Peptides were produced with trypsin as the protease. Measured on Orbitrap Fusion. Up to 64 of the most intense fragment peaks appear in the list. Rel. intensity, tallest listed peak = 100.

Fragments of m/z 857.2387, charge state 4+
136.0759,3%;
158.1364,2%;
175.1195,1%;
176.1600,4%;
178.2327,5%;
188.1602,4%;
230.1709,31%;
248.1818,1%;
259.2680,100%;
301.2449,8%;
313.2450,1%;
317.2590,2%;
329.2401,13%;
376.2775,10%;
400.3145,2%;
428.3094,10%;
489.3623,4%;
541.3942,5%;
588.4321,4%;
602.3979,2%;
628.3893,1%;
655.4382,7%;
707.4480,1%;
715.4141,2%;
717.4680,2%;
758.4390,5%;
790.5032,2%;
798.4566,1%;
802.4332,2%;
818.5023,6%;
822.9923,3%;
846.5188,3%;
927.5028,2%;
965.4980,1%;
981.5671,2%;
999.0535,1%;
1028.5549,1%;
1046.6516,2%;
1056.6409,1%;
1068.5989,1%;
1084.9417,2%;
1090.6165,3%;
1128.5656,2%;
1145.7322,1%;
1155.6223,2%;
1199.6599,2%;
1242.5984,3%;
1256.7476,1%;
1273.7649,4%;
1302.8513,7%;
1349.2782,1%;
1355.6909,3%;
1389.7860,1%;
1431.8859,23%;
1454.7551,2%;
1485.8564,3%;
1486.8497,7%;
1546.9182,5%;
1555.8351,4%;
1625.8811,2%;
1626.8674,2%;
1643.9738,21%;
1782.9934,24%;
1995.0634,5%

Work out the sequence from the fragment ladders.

A precursor at m/z 857.2387 with charge 4+ means a neutral mass of 3424.926 Da.

y series | from C-terminus | start H2O + H+ (19.018):
y1 376.2775: +357.2597 = K(+229.16)
y2 489.3623: +113.0848 = L/I
y3 588.4321: +99.0698 = V
y4 717.4680: +129.0359 = E
y5 846.5188: +129.0508 = E
y7 1302.8513: +456.3325 = maybe K(+229.16) + V; order not shown
y8 1431.8859: +129.0346 = E
y9 1546.9182: +115.0323 = possibly D
y10 1643.9738: +97.0556 = P
End of the y ladder to MH+: 1781.96 = an unassigned stretch

Beginning at a proton (1.007), read the b ions from the N-terminus:
b1 329.2401: +328.2328 = V with the terminal +229.16
b2 428.3094: +99.0693 = V
b3 541.3942: +113.0848 = L/I
b4 655.4382: +114.0440 = N
b5 818.5023: +163.0641 = Y
b6 981.5671: +163.0648 = Y
b7 1068.5989: +87.0318 = S
b? 1782.9934: +714.3945 = an unassigned stretch
b? 1995.0634: +212.0700 = maybe D + P; order not shown

So far the sequence reads [+229.1629]-VVLNYYS(714.3945 Da)P(115.0323 Da)E(456.3325 Da)EEVLK[+229.1629], with masses in place of the unread parts. L stands for leucine or isoleucine, which have the same mass.

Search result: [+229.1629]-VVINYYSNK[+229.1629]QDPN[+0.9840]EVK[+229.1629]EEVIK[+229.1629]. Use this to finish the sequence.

NK[+229.1629]QD accounts for the 714.3945 gap (calc. 714.386).
N[+0.9840] accounts for the 115.0323 gap (calc. 115.027).
VK[+229.1629] accounts for the 456.3325 gap (calc. 456.326).
Whole peptide: calculated 3424.927 Da, measured 3424.926.

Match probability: 98%
Assignments: immonium Y at 136.0759, cleaved tag at 230.1709, a1 at 301.2449, b1 at 329.2401, y1 at 376.2775, a2 at 400.3145, b2 at 428.3094, y2 at 489.3623, b3 at 541.3942, y3 at 588.4321, y6++ at 602.3979, b4 at 655.4382, y8-H2O++ at 707.4480, y4 at 717.4680, a5 at 790.5032, int. PN[+0.9840]EVK[+229.1629] at 798.4566, b5 at 818.5023, y5 at 846.5188, int. PN[+0.9840]EVK[+229.1629]E at 927.5028, b6 at 981.5671, b7 at 1068.5989, y7 at 1302.8513, y8 at 1431.8859, y9 at 1546.9182, y10 at 1643.9738, b11 at 1782.9934, b13 at 1995.0634